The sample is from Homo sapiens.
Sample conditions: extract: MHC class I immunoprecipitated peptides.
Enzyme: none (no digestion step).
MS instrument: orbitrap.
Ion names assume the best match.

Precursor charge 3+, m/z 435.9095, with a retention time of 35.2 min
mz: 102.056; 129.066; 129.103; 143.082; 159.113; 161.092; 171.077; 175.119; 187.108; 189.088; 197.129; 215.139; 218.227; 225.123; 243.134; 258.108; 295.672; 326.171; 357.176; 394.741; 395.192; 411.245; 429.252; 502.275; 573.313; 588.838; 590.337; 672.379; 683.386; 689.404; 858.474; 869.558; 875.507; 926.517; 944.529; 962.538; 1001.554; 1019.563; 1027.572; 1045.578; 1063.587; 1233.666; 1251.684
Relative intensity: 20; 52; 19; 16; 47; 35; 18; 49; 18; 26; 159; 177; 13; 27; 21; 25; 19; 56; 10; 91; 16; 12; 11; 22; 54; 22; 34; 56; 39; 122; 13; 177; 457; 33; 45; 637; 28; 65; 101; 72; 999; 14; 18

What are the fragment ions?
175.119 y1 +R
590.337 y5
295.672 y5++
689.404 y6 +V
394.741 y7++ +V
875.507 y8 +S
962.538 y9 +S
1063.587 y10 +T
588.838 y11++ +I
243.134 b2 +EI
502.275 y4-NH3
573.313 y5-NH3
672.379 y6-NH3
858.474 y8-NH3
429.252 y8-H2O++
944.529 y9-H2O
1045.578 y10-H2O
225.123 b2-H2O
326.171 b3-H2O
102.056 a1
215.139 a2
159.113 internal SV-CO
161.092 internal TS-CO
171.077 internal TS-H2O
187.108 internal SV
189.088 internal TS

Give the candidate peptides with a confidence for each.
EITSSVVASRTR (confident)